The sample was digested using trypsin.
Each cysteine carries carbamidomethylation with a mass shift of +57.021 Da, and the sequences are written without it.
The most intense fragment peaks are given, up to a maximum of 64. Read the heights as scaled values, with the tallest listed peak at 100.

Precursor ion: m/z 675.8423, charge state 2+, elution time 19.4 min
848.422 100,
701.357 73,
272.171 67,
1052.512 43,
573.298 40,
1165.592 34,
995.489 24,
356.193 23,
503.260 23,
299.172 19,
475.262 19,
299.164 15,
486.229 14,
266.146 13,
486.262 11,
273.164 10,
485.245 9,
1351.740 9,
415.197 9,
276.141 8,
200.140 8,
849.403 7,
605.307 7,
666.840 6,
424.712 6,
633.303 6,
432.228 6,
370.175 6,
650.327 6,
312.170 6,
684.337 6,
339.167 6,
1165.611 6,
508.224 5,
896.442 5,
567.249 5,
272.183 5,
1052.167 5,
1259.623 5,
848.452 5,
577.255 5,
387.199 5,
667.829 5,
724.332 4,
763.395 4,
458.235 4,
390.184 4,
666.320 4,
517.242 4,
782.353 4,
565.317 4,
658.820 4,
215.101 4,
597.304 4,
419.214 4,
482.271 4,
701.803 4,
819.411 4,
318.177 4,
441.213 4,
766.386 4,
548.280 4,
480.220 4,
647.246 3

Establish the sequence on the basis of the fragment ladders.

Precursor m/z 675.8423, charge 2+, neutral mass 1349.670 Da.

y ions: C-terminus first, starting mass water plus a proton (19.018):
y2 272.171: +253.153 = a mass that would fit P + R
y3 387.199: +115.028 = D
y4 486.262: +99.063 = V
y5 573.298: +87.036 = S
y6 701.357: +128.059 = Q
y7 848.422: +147.065 = F
y8 995.489: +147.067 = F
y9 1052.512: +57.023 = G
y10 1165.592: +113.080 = L/I
Gap between the last y ion and the whole peptide (MH+): 185.09 = a mass that would fit A + N, or G + Q

b series, N-terminal end first, starting from the mass of a proton (1.007):
b? 299.172: +298.165 = an unresolved gap
b? 356.193: +57.021 = G
b? 503.260: +147.067 = F
b? 650.327: +147.067 = F

These steps get as far as [185.09 Da]LGFFQSVD[253.153 Da], leaving the gaps open. L = Leu or Ile.

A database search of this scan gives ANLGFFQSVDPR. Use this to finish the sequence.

The gap of 185.09 is AN, calculated 185.080.
The gap of 253.153 is PR, calculated 253.154.
Whole peptide: calculated 1349.673 Da, measured 1349.670.

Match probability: 99%
Fragment ions: 848.42 y7 | 701.36 y6 | 272.17 y2 | 1052.51 y9 | 573.30 y5 | 1165.59 y10 | 995.49 y8 | 356.19 b4 | 503.26 b5 | 299.17 b3 | 475.26 a5 | 486.23 b5-NH3 | 486.26 y4 | 485.25 b5-H2O | 666.84 precursor-H2O(2+) | 424.71 y7(2+) | 633.30 b6-NH3 | 370.18 y3-NH3 | 650.33 b6 | 684.34 y6-NH3 | 339.17 b4-NH3 | 387.20 y3 | 215.10 int VD | 318.18 int LGF | 480.22 int GFFQ